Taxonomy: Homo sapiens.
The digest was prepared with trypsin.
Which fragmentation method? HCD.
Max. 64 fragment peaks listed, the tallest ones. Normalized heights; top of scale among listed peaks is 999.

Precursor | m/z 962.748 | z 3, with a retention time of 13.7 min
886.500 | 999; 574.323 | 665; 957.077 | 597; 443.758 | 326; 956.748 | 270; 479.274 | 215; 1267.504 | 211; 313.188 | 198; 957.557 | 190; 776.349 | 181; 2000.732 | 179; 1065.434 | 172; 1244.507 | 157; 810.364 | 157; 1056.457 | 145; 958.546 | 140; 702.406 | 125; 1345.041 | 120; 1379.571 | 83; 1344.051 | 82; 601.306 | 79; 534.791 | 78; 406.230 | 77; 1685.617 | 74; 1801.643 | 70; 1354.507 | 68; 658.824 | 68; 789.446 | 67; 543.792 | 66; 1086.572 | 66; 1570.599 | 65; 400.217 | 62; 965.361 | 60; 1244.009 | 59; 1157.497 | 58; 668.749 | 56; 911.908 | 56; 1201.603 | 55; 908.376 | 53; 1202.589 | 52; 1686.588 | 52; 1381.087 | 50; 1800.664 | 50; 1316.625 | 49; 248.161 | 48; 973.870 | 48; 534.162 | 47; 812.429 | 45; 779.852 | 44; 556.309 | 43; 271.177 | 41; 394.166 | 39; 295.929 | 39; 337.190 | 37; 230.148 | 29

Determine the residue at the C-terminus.
Lysine (K).

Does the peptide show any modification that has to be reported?
Nope.

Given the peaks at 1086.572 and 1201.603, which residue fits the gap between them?
The interval measures 115.031 and matches aspartate (D), residue mass 115.027.

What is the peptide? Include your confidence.
* KAAESSSDSSDSDSSEDDEAPSKPAGTTK, probability 99%

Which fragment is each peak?
248.161: y2
406.230: y4
574.323: y6
702.406: y7
789.446: y8
886.500: y9
443.758: y9^2
479.274: y10^2
1086.572: y11
543.792: y11^2
1201.603: y12
601.306: y12^2
1316.625: y13
658.824: y13^2
810.364: y16^2
1244.009: y25^2
1344.051: y27^2
1379.571: y28^2
271.177: b3
400.217: b4
776.349: b8
1065.434: b11
1267.504: b13
1354.507: b14
1570.599: b16
1685.617: b17
1800.664: b18
965.361: b19^2
2000.732: b20
230.148: y2-H2O
556.309: y6-H2O
534.791: y11-H2O^2
668.749: b14-H2O^2
956.748: precursor-H2O^3
957.077: precursor-NH3^3
313.188: int(PSK)
1244.507: y25^2 13C

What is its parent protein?
Nucleolar and coiled-body phosphoprotein 1 (NOLC1, Q14978), residues 357 to 385.

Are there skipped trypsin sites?
Count: 1. Location: after K1.

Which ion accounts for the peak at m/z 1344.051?
m/z 1344.051 represents y27^2, namely the last 27 residues (AESSSDSSDSDSSEDDEAPSKPAGTTK), charge 2+.